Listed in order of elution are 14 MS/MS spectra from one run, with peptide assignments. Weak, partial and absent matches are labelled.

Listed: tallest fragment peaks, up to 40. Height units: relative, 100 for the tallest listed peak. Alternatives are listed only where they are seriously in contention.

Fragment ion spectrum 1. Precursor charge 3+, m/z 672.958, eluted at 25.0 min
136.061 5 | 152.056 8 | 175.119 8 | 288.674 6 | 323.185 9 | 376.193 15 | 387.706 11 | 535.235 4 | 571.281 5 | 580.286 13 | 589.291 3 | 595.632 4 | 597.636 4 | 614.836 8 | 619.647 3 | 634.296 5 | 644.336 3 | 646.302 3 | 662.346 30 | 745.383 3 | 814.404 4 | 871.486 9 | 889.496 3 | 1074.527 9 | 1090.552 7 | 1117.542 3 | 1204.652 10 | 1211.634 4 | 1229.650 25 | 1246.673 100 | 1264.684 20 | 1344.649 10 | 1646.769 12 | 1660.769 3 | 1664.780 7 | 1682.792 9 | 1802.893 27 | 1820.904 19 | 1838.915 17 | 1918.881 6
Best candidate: [TMTpro]-RDS[Phospho]EAGS[Phospho]STPTTSTR, toss-up; else [TMTpro]-RDS[Phospho]EAGSST[Phospho]PTTSTR, long shot
Positional isomers that this scan does not fully resolve.
Measured neutral mass: 2015.852 Da
Fragment ions for the leading candidate:
136.061 5 = ? | 152.056 8 = ? | 175.119 8 = y1 | 288.674 6 = b2^2+ | 323.185 9 = b3-H3PO4^2+ | 376.193 15 = ? | 387.706 11 = b4-H3PO4^2+ | 535.235 4 = b7-H3PO4^2+ | 571.281 5 = ? | 580.286 13 = ? | 589.291 3 = ? | 595.632 4 = ? | 597.636 4 = ? | 614.836 8 = ? | 619.647 3 = ? | 634.296 5 = ? | 644.336 3 = y6-H2O | 646.302 3 = ? | 662.346 30 = y6 | 745.383 3 = y7-H2O | 814.404 4 = ? | 871.486 9 = ? | 889.496 3 = ? | 1074.527 9 = ? | 1090.552 7 = ? | 1117.542 3 = ? | 1204.652 10 = ? | 1211.634 4 = ? | 1229.650 25 = ? | 1246.673 100 = ? | 1264.684 20 = ? | 1344.649 10 = ? | 1646.769 12 = ? | 1660.769 3 = ? | 1664.780 7 = ? | 1682.792 9 = ? | 1802.893 27 = ? | 1820.904 19 = ? | 1838.915 17 = ? | 1918.881 6 = ?

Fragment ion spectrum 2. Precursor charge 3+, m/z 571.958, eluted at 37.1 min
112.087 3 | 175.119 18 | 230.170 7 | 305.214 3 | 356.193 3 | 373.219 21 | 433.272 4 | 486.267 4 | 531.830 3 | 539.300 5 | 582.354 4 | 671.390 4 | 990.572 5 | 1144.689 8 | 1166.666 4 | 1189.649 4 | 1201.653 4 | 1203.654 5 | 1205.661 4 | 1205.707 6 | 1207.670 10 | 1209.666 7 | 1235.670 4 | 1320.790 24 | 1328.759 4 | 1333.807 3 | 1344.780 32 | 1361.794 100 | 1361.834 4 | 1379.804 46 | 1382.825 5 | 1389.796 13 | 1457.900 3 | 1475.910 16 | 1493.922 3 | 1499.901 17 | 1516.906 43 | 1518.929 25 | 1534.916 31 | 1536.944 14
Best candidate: [TMTpro]-QK[TMTpro]S[Phospho]QT[Phospho]PTR, very likely
Chemical formula: C54[13C]14H120N16[15N]4O26P2
Share of listed intensity explained: 11%
Protein: Serine/arginine repetitive matrix protein 2 (Srrm2, Q8BTI8)
Measured neutral mass: 1712.852 Da
Fragment ions:
112.087 3 = immonium R-NH3 | 175.119 18 = y1 | 230.170 7 = ? | 305.214 3 = whole tag | 356.193 3 = y3-NH3 | 373.219 21 = y3 | 433.272 4 = b1 | 486.267 4 = ? | 531.830 3 = b4-H3PO4^2+ | 539.300 5 = parent-H3PO4^3+ | 582.354 4 = ? | 671.390 4 = ? | 990.572 5 = ? | 1144.689 8 = ? | 1166.666 4 = ? | 1189.649 4 = ? | 1201.653 4 = ? | 1203.654 5 = ? | 1205.661 4 = ? | 1205.707 6 = ? | 1207.670 10 = ? | 1209.666 7 = ? | 1235.670 4 = ? | 1320.790 24 = ? | 1328.759 4 = ? | 1333.807 3 = ? | 1344.780 32 = ? | 1361.794 100 = ? | 1361.834 4 = ? | 1379.804 46 = ? | 1382.825 5 = ? | 1389.796 13 = ? | 1457.900 3 = ? | 1475.910 16 = ? | 1493.922 3 = ? | 1499.901 17 = ? | 1516.906 43 = ? | 1518.929 25 = ? | 1534.916 31 = ? | 1536.944 14 = ?

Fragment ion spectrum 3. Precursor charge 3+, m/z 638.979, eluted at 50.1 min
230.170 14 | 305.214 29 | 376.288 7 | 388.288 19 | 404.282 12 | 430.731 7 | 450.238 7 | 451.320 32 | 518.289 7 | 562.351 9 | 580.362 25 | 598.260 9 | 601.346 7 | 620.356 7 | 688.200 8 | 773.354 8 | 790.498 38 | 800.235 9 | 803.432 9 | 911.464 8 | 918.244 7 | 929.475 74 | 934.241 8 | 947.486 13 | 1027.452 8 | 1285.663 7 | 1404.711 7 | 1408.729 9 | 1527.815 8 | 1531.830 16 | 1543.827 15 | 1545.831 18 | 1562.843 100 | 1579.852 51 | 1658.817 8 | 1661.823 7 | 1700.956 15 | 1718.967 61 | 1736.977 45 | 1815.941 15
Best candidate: [TMTpro]-GSS[Phospho]ERGS[Phospho]PIEK[TMTpro], likely; else [TMTpro]-GS[Phospho]SERGS[Phospho]PIEK[TMTpro], long shot
Positional isomers that this scan does not fully resolve.
Protein: Zinc finger transcription factor Trps1 (Trps1, Q925H1)
Measured neutral mass: 1913.915 Da
Fragment ions for the leading candidate:
230.170 14 = ? | 305.214 29 = whole tag | 376.288 7 = ? | 388.288 19 = ? | 404.282 12 = ? | 430.731 7 = b6-H3PO4^2+ | 450.238 7 = ? | 451.320 32 = y1 | 518.289 7 = b3-H3PO4 | 562.351 9 = y2-H2O | 580.362 25 = y2 | 598.260 9 = b3-H2O | 601.346 7 = y8-H3PO4^2+ | 620.356 7 = ? | 688.200 8 = ? | 773.354 8 = ? | 790.498 38 = y4 | 800.235 9 = ? | 803.432 9 = b5-H3PO4 | 911.464 8 = ? | 918.244 7 = ? | 929.475 74 = ? | 934.241 8 = ? | 947.486 13 = ? | 1027.452 8 = b7-H3PO4 | 1285.663 7 = ? | 1404.711 7 = ? | 1408.729 9 = ? | 1527.815 8 = ? | 1531.830 16 = ? | 1543.827 15 = ? | 1545.831 18 = ? | 1562.843 100 = ? | 1579.852 51 = ? | 1658.817 8 = ? | 1661.823 7 = ? | 1700.956 15 = ? | 1718.967 61 = ? | 1736.977 45 = ? | 1815.941 15 = ?

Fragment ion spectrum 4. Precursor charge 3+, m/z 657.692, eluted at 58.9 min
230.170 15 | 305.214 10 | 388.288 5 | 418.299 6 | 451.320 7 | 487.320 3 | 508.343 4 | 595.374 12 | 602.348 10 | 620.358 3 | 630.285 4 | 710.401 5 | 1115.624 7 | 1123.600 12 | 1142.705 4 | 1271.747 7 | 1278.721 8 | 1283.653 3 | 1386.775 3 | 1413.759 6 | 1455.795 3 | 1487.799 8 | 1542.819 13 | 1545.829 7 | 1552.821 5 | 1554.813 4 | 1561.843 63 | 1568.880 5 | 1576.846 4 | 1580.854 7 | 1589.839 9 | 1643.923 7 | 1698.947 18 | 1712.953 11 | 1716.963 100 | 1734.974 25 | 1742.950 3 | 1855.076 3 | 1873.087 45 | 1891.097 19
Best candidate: [TMTpro]-LS[Phospho]DEK[TMTpro]DSGK[TMTpro], very likely
Chemical formula: C63[13C]21H143N14[15N]6O30P
Share of listed intensity explained: 17%
Protein: Eukaryotic translation initiation factor 5B (Eif5b, Q05D44)
Measured neutral mass: 1970.054 Da
Fragment ions:
230.170 15 = ? | 305.214 10 = whole tag | 388.288 5 = ? | 418.299 6 = b1 | 451.320 7 = y1 | 487.320 3 = b2-H3PO4 | 508.343 4 = y2 | 595.374 12 = y3 | 602.348 10 = b3-H3PO4 | 620.358 3 = ? | 630.285 4 = ? | 710.401 5 = y4 | 1115.624 7 = ? | 1123.600 12 = ? | 1142.705 4 = y5 | 1271.747 7 = y6 | 1278.721 8 = b6-H3PO4 | 1283.653 3 = ? | 1386.775 3 = y7 | 1413.759 6 = ? | 1455.795 3 = y8-H3PO4 | 1487.799 8 = ? | 1542.819 13 = ? | 1545.829 7 = ? | 1552.821 5 = ? | 1554.813 4 = ? | 1561.843 63 = ? | 1568.880 5 = ? | 1576.846 4 = ? | 1580.854 7 = ? | 1589.839 9 = ? | 1643.923 7 = ? | 1698.947 18 = ? | 1712.953 11 = ? | 1716.963 100 = ? | 1734.974 25 = ? | 1742.950 3 = ? | 1855.076 3 = ? | 1873.087 45 = ? | 1891.097 19 = ?

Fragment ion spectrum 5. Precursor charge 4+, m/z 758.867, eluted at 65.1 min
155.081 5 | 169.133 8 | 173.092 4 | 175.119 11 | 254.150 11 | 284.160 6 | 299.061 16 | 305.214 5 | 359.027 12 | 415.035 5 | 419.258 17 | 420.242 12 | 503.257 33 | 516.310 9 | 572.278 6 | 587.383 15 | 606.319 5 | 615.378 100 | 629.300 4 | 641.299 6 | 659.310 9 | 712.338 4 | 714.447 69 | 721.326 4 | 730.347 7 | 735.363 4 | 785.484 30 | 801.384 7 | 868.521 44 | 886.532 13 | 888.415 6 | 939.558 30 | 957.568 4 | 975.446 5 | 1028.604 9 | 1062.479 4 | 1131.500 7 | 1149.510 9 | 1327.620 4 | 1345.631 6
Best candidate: [TMTpro]-GGPVVATAASTAGGTSPVSSSSAASS[Phospho]PSSGR, very likely
Chemical formula: C114[13C]7H204N35[15N]2O51P
Share of listed intensity explained: 83%
Measured neutral mass: 3031.439 Da
Fragment ions:
155.081 5 = internal GP | 169.133 8 = ? | 173.092 4 = internal AT | 175.119 11 = y1 | 254.150 11 = internal GPV | 284.160 6 = internal SPV | 299.061 16 = ? | 305.214 5 = whole tag | 359.027 12 = ? | 415.035 5 = ? | 419.258 17 = b2 | 420.242 12 = ? | 503.257 33 = y5 | 516.310 9 = b3 | 572.278 6 = y6-H3PO4 | 587.383 15 = a4 | 606.319 5 = ? | 615.378 100 = b4 | 629.300 4 = ? | 641.299 6 = ? | 659.310 9 = y7-H3PO4 | 712.338 4 = ? | 714.447 69 = b5 | 721.326 4 = ? | 730.347 7 = y8-H3PO4 | 735.363 4 = ? | 785.484 30 = b6 | 801.384 7 = y9-H3PO4 | 868.521 44 = b7-H2O | 886.532 13 = b7 | 888.415 6 = y10-H3PO4 | 939.558 30 = b8-H2O | 957.568 4 = b8 | 975.446 5 = y11-H3PO4 | 1028.604 9 = b9 | 1062.479 4 = y12-H3PO4 | 1131.500 7 = ? | 1149.510 9 = y13-H3PO4 | 1327.620 4 = ? | 1345.631 6 = y15-H3PO4

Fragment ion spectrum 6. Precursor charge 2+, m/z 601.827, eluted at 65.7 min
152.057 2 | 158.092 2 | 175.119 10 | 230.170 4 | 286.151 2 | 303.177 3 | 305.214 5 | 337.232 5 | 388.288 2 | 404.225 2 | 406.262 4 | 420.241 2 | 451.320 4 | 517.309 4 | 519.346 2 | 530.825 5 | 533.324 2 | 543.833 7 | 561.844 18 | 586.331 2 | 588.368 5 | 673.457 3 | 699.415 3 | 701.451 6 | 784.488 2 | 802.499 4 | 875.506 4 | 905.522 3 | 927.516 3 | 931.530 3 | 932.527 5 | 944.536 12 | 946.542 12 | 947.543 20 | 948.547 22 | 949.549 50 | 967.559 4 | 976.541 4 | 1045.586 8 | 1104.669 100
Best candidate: [TMTpro]-TLS[Phospho]LTQR, very likely
Chemical formula: C42[13C]7H89N12[15N]2O18P
Share of listed intensity explained: 15%
Protein: Rho guanine nucleotide exchange factor TIAM2 (Tiam2, Q6ZPF3)
Measured neutral mass: 1201.639 Da
Fragment ions:
152.057 2 = ? | 158.092 2 = y1-NH3 | 175.119 10 = y1 | 230.170 4 = ? | 286.151 2 = y2-NH3 | 303.177 3 = y2 | 305.214 5 = whole tag | 337.232 5 = ? | 388.288 2 = ? | 404.225 2 = y3 | 406.262 4 = b1 | 420.241 2 = ? | 451.320 4 = ? | 517.309 4 = y4 | 519.346 2 = b2 | 530.825 5 = ? | 533.324 2 = ? | 543.833 7 = ? | 561.844 18 = ? | 586.331 2 = y5-H3PO4 | 588.368 5 = b3-H3PO4 | 673.457 3 = ? | 699.415 3 = y6-H3PO4 | 701.451 6 = b4-H3PO4 | 784.488 2 = ? | 802.499 4 = b5-H3PO4 | 875.506 4 = ? | 905.522 3 = ? | 927.516 3 = ? | 931.530 3 = ? | 932.527 5 = ? | 944.536 12 = ? | 946.542 12 = ? | 947.543 20 = ? | 948.547 22 = ? | 949.549 50 = ? | 967.559 4 = ? | 976.541 4 = ? | 1045.586 8 = ? | 1104.669 100 = ?

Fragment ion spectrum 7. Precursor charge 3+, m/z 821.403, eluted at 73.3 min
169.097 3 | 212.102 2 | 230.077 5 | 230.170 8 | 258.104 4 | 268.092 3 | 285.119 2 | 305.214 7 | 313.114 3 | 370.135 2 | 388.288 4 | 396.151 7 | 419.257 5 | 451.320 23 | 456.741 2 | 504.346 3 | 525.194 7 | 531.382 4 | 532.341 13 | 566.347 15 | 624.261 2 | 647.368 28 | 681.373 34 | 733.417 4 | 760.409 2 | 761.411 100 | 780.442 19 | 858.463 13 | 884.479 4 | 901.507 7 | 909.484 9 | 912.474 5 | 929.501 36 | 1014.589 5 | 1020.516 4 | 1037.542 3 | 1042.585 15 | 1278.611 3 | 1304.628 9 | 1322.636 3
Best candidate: [TMTpro]-GGIDNPAITS[Phospho]DQEVDDK[TMTpro], toss-up; else [TMTpro]-GGIDNPAIT[Phospho]SDQEVDDK[TMTpro], toss-up
Positional isomers that this scan does not fully resolve.
Protein: Rho GTPase-activating protein 5 (Arhgap5, P97393)
Measured neutral mass: 2461.187 Da
Fragment ions for the leading candidate:
169.097 3 = internal PA | 212.102 2 = internal NP | 230.077 5 = internal DN | 230.170 8 = ? | 258.104 4 = ? | 268.092 3 = ? | 285.119 2 = ? | 305.214 7 = whole tag | 313.114 3 = ? | 370.135 2 = ? | 388.288 4 = ? | 396.151 7 = ? | 419.257 5 = b2 | 451.320 23 = y1 | 456.741 2 = ? | 504.346 3 = a3 | 525.194 7 = ? | 531.382 4 = ? | 532.341 13 = b3 | 566.347 15 = y2 | 624.261 2 = ? | 647.368 28 = b4 | 681.373 34 = y3 | 733.417 4 = a5 | 760.409 2 = ? | 761.411 100 = b5 | 780.442 19 = y4 | 858.463 13 = b6 | 884.479 4 = ? | 901.507 7 = a7 | 909.484 9 = y5 | 912.474 5 = b7-NH3 | 929.501 36 = b7 | 1014.589 5 = a8 | 1020.516 4 = y6-NH3 | 1037.542 3 = y6 | 1042.585 15 = b8 | 1278.611 3 = ? | 1304.628 9 = ? | 1322.636 3 = y9-H3PO4

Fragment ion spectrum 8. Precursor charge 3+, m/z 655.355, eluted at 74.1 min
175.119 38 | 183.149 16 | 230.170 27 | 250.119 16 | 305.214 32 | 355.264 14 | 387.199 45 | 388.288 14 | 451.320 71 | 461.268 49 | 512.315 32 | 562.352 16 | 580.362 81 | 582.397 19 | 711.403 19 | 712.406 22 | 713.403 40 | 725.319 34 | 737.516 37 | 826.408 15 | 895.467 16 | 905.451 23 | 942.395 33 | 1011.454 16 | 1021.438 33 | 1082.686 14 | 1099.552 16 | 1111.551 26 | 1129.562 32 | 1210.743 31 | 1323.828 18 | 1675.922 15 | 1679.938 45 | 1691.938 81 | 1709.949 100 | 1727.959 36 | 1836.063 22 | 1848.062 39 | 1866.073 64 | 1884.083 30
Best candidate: [TMTpro]-K[TMTpro]PTFQLSS[Phospho]PDR, very likely; else [TMTpro]-K[TMTpro]PTFQLS[Phospho]SPDR, long shot
Positional isomers that this scan does not fully resolve.
Chemical formula: C72[13C]14H141N18[15N]4O27P
Share of listed intensity explained: 20%
Protein: Deoxynucleotidyltransferase terminal-interacting protein 2 (Dnttip2, Q8R2M2)
Measured neutral mass: 1963.043 Da
Fragment ions for the leading candidate:
175.119 38 = y1 | 183.149 16 = ? | 230.170 27 = ? | 250.119 16 = ? | 305.214 32 = whole tag | 355.264 14 = ? | 387.199 45 = y3 | 388.288 14 = ? | 451.320 71 = ? | 461.268 49 = ? | 512.315 32 = ? | 562.352 16 = ? | 580.362 81 = ? | 582.397 19 = ? | 711.403 19 = ? | 712.406 22 = ? | 713.403 40 = ? | 725.319 34 = ? | 737.516 37 = b1 | 826.408 15 = ? | 895.467 16 = b10^2+ | 905.451 23 = ? | 942.395 33 = ? | 1011.454 16 = ? | 1021.438 33 = ? | 1082.686 14 = b4 | 1099.552 16 = ? | 1111.551 26 = ? | 1129.562 32 = y10-H3PO4 | 1210.743 31 = b5 | 1323.828 18 = b6 | 1675.922 15 = ? | 1679.938 45 = ? | 1691.938 81 = ? | 1709.949 100 = ? | 1727.959 36 = ? | 1836.063 22 = ? | 1848.062 39 = ? | 1866.073 64 = ? | 1884.083 30 = ?

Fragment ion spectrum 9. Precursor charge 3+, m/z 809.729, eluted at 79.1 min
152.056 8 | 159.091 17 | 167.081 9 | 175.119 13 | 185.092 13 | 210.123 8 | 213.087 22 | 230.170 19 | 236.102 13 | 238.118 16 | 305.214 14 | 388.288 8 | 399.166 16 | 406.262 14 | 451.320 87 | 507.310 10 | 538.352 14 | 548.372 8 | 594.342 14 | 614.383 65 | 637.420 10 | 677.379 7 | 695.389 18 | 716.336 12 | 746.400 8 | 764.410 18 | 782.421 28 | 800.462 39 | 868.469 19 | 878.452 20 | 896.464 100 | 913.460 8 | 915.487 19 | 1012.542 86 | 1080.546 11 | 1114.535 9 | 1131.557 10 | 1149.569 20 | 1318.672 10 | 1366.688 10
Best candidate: [TMTpro]-TTSTSNPSS[Phospho]PAPDWYK[TMTpro], very likely
Chemical formula: C92[13C]14H162N21[15N]4O37P
Share of listed intensity explained: 78%
Protein: Transcriptional regulator ATRX (Atrx, Q61687)
Measured neutral mass: 2426.165 Da
Fragment ions:
152.056 8 = ? | 159.091 17 = immonium W | 167.081 9 = internal PS-H2O | 175.119 13 = ? | 185.092 13 = internal PS | 210.123 8 = ? | 213.087 22 = internal PD | 230.170 19 = ? | 236.102 13 = ? | 238.118 16 = ? | 305.214 14 = whole tag | 388.288 8 = ? | 399.166 16 = internal PDW | 406.262 14 = b1 | 451.320 87 = y1 | 507.310 10 = b2 | 538.352 14 = ? | 548.372 8 = ? | 594.342 14 = b3 | 614.383 65 = y2 | 637.420 10 = ? | 677.379 7 = b4-H2O | 695.389 18 = b4 | 716.336 12 = ? | 746.400 8 = ? | 764.410 18 = b5-H2O | 782.421 28 = b5 | 800.462 39 = y3 | 868.469 19 = a6 | 878.452 20 = b6-H2O | 896.464 100 = b6 | 913.460 8 = ? | 915.487 19 = y4 | 1012.542 86 = y5 | 1080.546 11 = b8 | 1114.535 9 = ? | 1131.557 10 = ? | 1149.569 20 = b9-H3PO4 | 1318.672 10 = ? | 1366.688 10 = ?

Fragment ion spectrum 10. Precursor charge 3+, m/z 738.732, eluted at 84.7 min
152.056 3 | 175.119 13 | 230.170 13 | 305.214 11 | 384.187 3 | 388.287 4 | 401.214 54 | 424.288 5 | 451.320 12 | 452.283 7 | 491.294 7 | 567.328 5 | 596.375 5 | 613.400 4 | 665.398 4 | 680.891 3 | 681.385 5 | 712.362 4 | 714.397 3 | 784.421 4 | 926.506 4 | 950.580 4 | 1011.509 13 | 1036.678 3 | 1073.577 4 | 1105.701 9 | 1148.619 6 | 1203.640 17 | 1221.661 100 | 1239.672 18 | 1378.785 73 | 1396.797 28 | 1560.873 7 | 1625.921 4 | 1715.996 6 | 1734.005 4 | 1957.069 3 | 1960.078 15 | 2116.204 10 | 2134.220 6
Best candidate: [TMTpro]-WLK[TMTpro]S[Phospho]PTTPVDPER, near certain
Chemical formula: C85[13C]14H159N20[15N]4O30P
Share of listed intensity explained: 25%
Protein: Calmodulin-regulated spectrin-associated protein 2 (Camsap2, Q8C1B1)
Measured neutral mass: 2213.174 Da
Fragment ions:
152.056 3 = ? | 175.119 13 = y1 | 230.170 13 = ? | 305.214 11 = whole tag | 384.187 3 = y3-NH3 | 388.287 4 = ? | 401.214 54 = y3 | 424.288 5 = ? | 451.320 12 = ? | 452.283 7 = ? | 491.294 7 = b1 | 567.328 5 = ? | 596.375 5 = ? | 613.400 4 = ? | 665.398 4 = ? | 680.891 3 = ? | 681.385 5 = ? | 712.362 4 = y6 | 714.397 3 = ? | 784.421 4 = ? | 926.506 4 = ? | 950.580 4 = ? | 1011.509 13 = y9 | 1036.678 3 = b3 | 1073.577 4 = ? | 1105.701 9 = b4-H3PO4 | 1148.619 6 = ? | 1203.640 17 = ? | 1221.661 100 = ? | 1239.672 18 = ? | 1378.785 73 = ? | 1396.797 28 = ? | 1560.873 7 = ? | 1625.921 4 = y12-H3PO4 | 1715.996 6 = b10-H3PO4 | 1734.005 4 = ? | 1957.069 3 = ? | 1960.078 15 = ? | 2116.204 10 = ? | 2134.220 6 = ?

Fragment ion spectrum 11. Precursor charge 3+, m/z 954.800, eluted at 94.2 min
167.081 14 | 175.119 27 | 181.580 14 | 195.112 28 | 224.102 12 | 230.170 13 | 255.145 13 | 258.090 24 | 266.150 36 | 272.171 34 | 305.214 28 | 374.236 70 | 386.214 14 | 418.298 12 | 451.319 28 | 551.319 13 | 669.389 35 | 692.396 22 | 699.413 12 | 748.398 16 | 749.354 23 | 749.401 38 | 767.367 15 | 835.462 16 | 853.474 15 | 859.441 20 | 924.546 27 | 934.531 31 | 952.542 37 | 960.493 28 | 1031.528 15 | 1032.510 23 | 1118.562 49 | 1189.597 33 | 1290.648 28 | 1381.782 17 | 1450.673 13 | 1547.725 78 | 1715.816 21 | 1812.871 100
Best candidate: [TMTpro]-S[Phospho]PPTPSVPPAPC[Carbamidomethyl]TASATC[Carbamidomethyl]SLLNPR, near certain
Chemical formula: C113[13C]7H198N31[15N]2O41PS2
Share of listed intensity explained: 69%
Protein: Polynucleotide 5'-hydroxyl-kinase NOL9 (Nol9, Q3TZX8)
Measured neutral mass: 2861.378 Da
Fragment ions:
167.081 14 = ? | 175.119 27 = y1 | 181.580 14 = ? | 195.112 28 = internal PP | 224.102 12 = ? | 230.170 13 = ? | 255.145 13 = y2-NH3 | 258.090 24 = internal PC[Carbamidomethyl] | 266.150 36 = internal PPA | 272.171 34 = y2 | 305.214 28 = whole tag | 374.236 70 = ? | 386.214 14 = y3 | 418.298 12 = ? | 451.319 28 = ? | 551.319 13 = ? | 669.389 35 = b4-H3PO4 | 692.396 22 = ? | 699.413 12 = y6 | 748.398 16 = ? | 749.354 23 = b4-H2O | 749.401 38 = ? | 767.367 15 = b4 | 835.462 16 = ? | 853.474 15 = b6-H3PO4 | 859.441 20 = y7 | 924.546 27 = ? | 934.531 31 = ? | 952.542 37 = b7-H3PO4 | 960.493 28 = y8 | 1031.528 15 = y9 | 1032.510 23 = b7-H2O | 1118.562 49 = y10 | 1189.597 33 = y11 | 1290.648 28 = y12 | 1381.782 17 = ? | 1450.673 13 = y13 | 1547.725 78 = y14 | 1715.816 21 = y16 | 1812.871 100 = y17

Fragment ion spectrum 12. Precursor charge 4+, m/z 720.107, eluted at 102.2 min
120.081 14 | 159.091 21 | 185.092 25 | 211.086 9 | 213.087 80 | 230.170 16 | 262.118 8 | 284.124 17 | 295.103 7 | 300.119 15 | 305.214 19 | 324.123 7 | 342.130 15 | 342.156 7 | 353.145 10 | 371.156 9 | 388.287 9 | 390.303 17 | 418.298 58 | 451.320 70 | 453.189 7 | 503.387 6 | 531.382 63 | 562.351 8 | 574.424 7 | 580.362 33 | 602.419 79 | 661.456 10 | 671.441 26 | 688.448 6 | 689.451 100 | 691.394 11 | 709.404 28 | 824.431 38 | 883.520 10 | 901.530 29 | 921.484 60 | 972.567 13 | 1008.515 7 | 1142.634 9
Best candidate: [TMTpro]-LLASPDAS[Phospho]TLENSWSPDEEK[TMTpro], toss-up; else [TMTpro]-LLASPDASTLENS[Phospho]WSPDEEK[TMTpro], long shot; else [TMTpro]-LLASPDAST[Phospho]LENSWSPDEEK[TMTpro], long shot; else [TMTpro]-LLASPDASTLENSWS[Phospho]PDEEK[TMTpro], long shot
Positional isomers that this scan does not fully resolve.
Protein: V-type proton ATPase subunit a (Tcirg1, Q91W06)
Measured neutral mass: 2876.399 Da
Fragment ions for the leading candidate:
120.081 14 = ? | 159.091 21 = immonium W | 185.092 25 = internal SP | 211.086 9 = ? | 213.087 80 = internal PD | 230.170 16 = ? | 262.118 8 = ? | 284.124 17 = internal PDA | 295.103 7 = ? | 300.119 15 = internal SPD | 305.214 19 = whole tag | 324.123 7 = ? | 342.130 15 = internal PDE | 342.156 7 = ? | 353.145 10 = ? | 371.156 9 = internal ASPD | 388.287 9 = ? | 390.303 17 = a1 | 418.298 58 = b1 | 451.320 70 = y1 | 453.189 7 = ? | 503.387 6 = a2 | 531.382 63 = b2 | 562.351 8 = y2-H2O | 574.424 7 = a3 | 580.362 33 = y2 | 602.419 79 = b3 | 661.456 10 = a4 | 671.441 26 = b4-H2O | 688.448 6 = ? | 689.451 100 = b4 | 691.394 11 = y3-H2O | 709.404 28 = y3 | 824.431 38 = y4 | 883.520 10 = b6-H2O | 901.530 29 = b6 | 921.484 60 = y5 | 972.567 13 = b7 | 1008.515 7 = y6 | 1142.634 9 = b9-H3PO4

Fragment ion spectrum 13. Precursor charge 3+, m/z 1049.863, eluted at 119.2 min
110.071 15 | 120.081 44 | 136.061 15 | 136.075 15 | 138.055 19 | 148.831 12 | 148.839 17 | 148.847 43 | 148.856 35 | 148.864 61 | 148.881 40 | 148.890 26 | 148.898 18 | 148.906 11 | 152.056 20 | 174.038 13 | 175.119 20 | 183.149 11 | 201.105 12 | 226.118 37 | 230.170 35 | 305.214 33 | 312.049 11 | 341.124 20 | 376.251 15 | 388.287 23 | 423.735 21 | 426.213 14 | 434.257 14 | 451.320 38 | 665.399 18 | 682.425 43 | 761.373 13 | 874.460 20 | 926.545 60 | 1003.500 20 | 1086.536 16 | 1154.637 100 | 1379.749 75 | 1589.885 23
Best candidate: [TMTpro]-ENSGS[Phospho]LETINEPIPQPMPFPPSIIR, toss-up; else [TMTpro]-ENS[Phospho]GSLETINEPIPQPMPFPPSIIR, long shot
Positional isomers that this scan does not fully resolve.
Protein: Membrane-associated guanylate kinase, WW and PDZ domain-containing protein 3 (Magi3, Q9EQJ9)
Measured neutral mass: 3146.567 Da
Fragment ions for the leading candidate:
110.071 15 = ? | 120.081 44 = immonium F | 136.061 15 = ? | 136.075 15 = ? | 138.055 19 = ? | 148.831 12 = ? | 148.839 17 = ? | 148.847 43 = ? | 148.856 35 = ? | 148.864 61 = ? | 148.881 40 = ? | 148.890 26 = ? | 148.898 18 = ? | 148.906 11 = ? | 152.056 20 = ? | 174.038 13 = ? | 175.119 20 = y1 | 183.149 11 = ? | 201.105 12 = ? | 226.118 37 = internal PQ | 230.170 35 = ? | 305.214 33 = whole tag | 312.049 11 = ? | 341.124 20 = ? | 376.251 15 = ? | 388.287 23 = ? | 423.735 21 = ? | 426.213 14 = ? | 434.257 14 = b1 | 451.320 38 = ? | 665.399 18 = y6-NH3 | 682.425 43 = y6 | 761.373 13 = b5-H3PO4 | 874.460 20 = b6-H3PO4 | 926.545 60 = y8 | 1003.500 20 = b7-H3PO4 | 1086.536 16 = ? | 1154.637 100 = y10 | 1379.749 75 = y12 | 1589.885 23 = y14

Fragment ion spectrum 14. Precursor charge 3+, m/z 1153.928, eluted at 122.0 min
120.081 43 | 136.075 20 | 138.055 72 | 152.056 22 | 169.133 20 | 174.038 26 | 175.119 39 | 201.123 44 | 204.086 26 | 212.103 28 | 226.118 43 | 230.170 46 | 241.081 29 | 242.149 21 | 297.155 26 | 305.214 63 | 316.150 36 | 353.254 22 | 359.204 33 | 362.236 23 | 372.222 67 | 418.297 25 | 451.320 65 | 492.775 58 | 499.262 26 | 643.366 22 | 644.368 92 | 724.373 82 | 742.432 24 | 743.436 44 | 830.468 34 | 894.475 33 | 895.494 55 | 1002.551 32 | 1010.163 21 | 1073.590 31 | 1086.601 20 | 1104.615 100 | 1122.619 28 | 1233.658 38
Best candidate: [TMTpro]-GPGQVSTAASALSLDLQEVEPLGLPQAS[Phospho]PSR, very likely
Chemical formula: C140[13C]7H245N38[15N]2O53P
Share of listed intensity explained: 46%
Protein: Enhancer of mRNA-decapping protein 4 (Edc4, Q3UJB9)
Measured neutral mass: 3458.762 Da
Fragment ions:
120.081 43 = ? | 136.075 20 = ? | 138.055 72 = ? | 152.056 22 = ? | 169.133 20 = ? | 174.038 26 = ? | 175.119 39 = y1 | 201.123 44 = ? | 204.086 26 = ? | 212.103 28 = ? | 226.118 43 = ? | 230.170 46 = ? | 241.081 29 = ? | 242.149 21 = ? | 297.155 26 = internal PQA | 305.214 63 = whole tag | 316.150 36 = internal SLD | 353.254 22 = ? | 359.204 33 = y3 | 362.236 23 = b1 | 372.222 67 = ? | 418.297 25 = ? | 451.320 65 = ? | 492.775 58 = ? | 499.262 26 = y5-H3PO4 | 643.366 22 = ? | 644.368 92 = b4 | 724.373 82 = y7-H3PO4 | 742.432 24 = ? | 743.436 44 = b5 | 830.468 34 = b6 | 894.475 33 = y9-H3PO4 | 895.494 55 = ? | 1002.551 32 = b8 | 1010.163 21 = ? | 1073.590 31 = b9 | 1086.601 20 = ? | 1104.615 100 = y11-H3PO4 | 1122.619 28 = ? | 1233.658 38 = y12-H3PO4

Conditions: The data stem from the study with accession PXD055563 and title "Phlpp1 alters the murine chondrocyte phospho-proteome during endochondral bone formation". Species sampled: Mus musculus. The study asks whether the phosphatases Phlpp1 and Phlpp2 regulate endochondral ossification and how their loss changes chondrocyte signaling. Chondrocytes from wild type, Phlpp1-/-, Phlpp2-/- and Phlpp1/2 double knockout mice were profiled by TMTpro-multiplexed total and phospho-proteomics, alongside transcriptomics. Recorded for this sample: material: chondrocytes; extract: phosphopeptide enriched (Fe-NTA); fraction: 09. Enzymatic digestion was performed using trypsin. The spectra were recorded on Orbitrap Fusion Lumos.